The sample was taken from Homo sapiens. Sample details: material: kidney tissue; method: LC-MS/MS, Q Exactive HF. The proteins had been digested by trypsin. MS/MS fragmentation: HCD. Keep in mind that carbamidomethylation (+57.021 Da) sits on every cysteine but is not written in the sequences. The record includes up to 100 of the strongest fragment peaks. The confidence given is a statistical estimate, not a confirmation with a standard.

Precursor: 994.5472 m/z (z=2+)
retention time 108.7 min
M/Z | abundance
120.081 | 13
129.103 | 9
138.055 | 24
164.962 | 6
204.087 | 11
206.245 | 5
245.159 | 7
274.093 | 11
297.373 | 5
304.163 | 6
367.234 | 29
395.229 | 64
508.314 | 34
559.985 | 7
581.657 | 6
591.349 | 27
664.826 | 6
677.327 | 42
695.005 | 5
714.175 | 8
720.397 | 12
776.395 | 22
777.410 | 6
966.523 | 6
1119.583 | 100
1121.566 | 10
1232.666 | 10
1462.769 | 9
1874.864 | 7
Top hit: QLAVLTELPFVVPFEER at M+1 (prob. 90%)
Modifications: none
Matched intensity: 59%
Backbone bonds with an ion: 6 of 16
Organism: Homo sapiens
Peak annotations:
304.16 → y2
677.33 → y5
776.40 → y6
1119.58 → y9
1232.67 → y10
1462.77 → y12
395.23 → b4-17
508.31 → b5-17
120.08 → F immonium